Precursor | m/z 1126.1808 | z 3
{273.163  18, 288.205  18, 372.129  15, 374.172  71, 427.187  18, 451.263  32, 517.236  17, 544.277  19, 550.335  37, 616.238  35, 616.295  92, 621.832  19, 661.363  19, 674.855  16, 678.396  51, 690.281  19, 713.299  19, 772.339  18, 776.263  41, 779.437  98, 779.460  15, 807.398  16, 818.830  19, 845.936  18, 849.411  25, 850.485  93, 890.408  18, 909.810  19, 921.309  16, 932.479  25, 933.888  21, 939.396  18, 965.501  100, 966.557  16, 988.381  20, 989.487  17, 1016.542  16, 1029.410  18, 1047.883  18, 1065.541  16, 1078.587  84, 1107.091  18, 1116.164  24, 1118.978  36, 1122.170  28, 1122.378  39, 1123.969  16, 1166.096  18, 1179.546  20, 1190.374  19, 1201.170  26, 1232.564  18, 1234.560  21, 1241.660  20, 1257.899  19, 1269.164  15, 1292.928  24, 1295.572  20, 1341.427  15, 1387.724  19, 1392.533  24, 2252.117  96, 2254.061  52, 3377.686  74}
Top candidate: EIPFEPMGAM(ox)LEEEEEEEYLDATQVYLR
Posterior probability: 50%
Runners-up: EIPFEPM(ox)GAMLEEEEEEEYLDATQVYLR [40%]
These differ only in where the modification sits.
Identified fragments under the best match: {"965.501": "y8", "779.437": "y6", "850.485": "y7", "616.295": "b5", "1078.587": "y9", "374.172": "internal-PFE", "678.396": "y5", "550.335": "y4", "451.263": "y3", "1241.660": "y10", "661.363": "y5-NH3", "1232.564": "b11", "288.205": "y2"}

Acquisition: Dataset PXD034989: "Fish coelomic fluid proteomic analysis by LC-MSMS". Proteolysis: trypsin. Instrument: timsTOF Pro.